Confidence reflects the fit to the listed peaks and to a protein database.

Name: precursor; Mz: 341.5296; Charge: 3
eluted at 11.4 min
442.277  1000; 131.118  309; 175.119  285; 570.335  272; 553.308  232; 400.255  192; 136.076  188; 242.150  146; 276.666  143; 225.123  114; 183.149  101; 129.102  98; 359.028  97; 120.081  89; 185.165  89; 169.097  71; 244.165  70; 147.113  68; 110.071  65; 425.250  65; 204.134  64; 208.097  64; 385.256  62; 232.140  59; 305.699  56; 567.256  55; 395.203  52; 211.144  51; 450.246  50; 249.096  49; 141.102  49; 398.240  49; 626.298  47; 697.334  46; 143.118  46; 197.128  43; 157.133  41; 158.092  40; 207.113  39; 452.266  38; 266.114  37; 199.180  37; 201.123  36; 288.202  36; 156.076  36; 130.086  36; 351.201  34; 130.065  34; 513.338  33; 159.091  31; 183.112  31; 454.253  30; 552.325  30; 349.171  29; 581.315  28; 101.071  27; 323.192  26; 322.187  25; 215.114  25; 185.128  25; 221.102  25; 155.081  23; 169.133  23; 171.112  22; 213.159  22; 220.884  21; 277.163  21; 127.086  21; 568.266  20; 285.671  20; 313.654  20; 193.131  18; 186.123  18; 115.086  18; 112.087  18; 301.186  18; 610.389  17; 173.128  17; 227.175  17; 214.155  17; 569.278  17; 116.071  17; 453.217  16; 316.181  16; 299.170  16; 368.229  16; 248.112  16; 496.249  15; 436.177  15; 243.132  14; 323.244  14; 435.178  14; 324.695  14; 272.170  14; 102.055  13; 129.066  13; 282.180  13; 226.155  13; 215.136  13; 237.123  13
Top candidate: VILAGDAAHR (very likely)
Formula: C44H75N15O13
Precursor mass error: +0.1 ppm
Explained intensity: 12%
Bonds covered: 6 of 9
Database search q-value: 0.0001
Peak identities: 175.119 (y1), 454.253 (y4), 569.278 (y5), 626.298 (y6), 313.654 (y6++), 697.334 (y7), 349.171 (y7++), 213.159 (b2), 158.092 (y1-NH3), 185.165 (a2), 110.071 (Imm-H), 112.087 (Imm-R-NH3)

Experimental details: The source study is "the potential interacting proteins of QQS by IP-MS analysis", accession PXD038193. Organism: Arabidopsis thaliana. Sample details: material: anthers; time: flower stage 12-15; genotype: QQS overexpression (35S:QQS-Flag); extract: anti-FLAG immunoprecipitation. Proteolysis: trypsin. Tandem mass spectra were obtained on LTQ by means of HCD fragmentation.